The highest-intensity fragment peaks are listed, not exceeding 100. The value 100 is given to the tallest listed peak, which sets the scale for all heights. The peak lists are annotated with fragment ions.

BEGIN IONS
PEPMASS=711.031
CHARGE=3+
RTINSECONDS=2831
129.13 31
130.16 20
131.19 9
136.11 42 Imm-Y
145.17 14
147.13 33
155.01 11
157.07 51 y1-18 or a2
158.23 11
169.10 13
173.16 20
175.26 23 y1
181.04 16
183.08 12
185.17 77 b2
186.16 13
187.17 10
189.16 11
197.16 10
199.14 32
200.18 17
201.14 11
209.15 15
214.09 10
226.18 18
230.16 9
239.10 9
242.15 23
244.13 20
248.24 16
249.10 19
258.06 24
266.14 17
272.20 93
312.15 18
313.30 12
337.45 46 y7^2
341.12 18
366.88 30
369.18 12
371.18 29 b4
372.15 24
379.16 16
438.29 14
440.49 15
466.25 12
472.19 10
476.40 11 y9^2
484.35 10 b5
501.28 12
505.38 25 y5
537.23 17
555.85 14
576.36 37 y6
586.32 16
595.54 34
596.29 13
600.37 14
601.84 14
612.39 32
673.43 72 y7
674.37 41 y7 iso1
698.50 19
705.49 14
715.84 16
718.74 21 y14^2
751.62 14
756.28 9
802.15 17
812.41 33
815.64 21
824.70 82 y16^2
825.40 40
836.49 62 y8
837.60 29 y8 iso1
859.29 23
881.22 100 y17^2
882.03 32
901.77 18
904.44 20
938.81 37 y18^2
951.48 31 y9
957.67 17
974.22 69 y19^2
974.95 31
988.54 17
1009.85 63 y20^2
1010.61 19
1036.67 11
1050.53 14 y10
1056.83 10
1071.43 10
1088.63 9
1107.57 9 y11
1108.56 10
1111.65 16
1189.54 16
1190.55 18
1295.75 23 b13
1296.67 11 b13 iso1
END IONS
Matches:
1) IAADLPDRTAGVDYPAGTTAR | 0.99
Formula: C91H147N27O32 | Theoretical neutral mass: 2130.0705 Da | Bond coverage: 14 of 20 | Source protein: Phenylalanine--tRNA ligase beta subunit (pheT, I7G3K9) | Location: 421-441 | Species: Mycolicibacterium smegmatis | Neutral mass: 2130.071 Da

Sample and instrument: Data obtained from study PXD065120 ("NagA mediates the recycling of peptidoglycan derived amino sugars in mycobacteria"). The sample was obtained from Mycolicibacterium smegmatis. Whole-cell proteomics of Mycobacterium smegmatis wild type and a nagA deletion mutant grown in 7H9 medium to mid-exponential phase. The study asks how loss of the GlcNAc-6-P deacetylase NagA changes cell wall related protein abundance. The peptides come from proteins digested with trypsin. The measurements were made on Orbitrap Fusion. Fragments were measured at unit resolution, so match them within 0.5 m/z.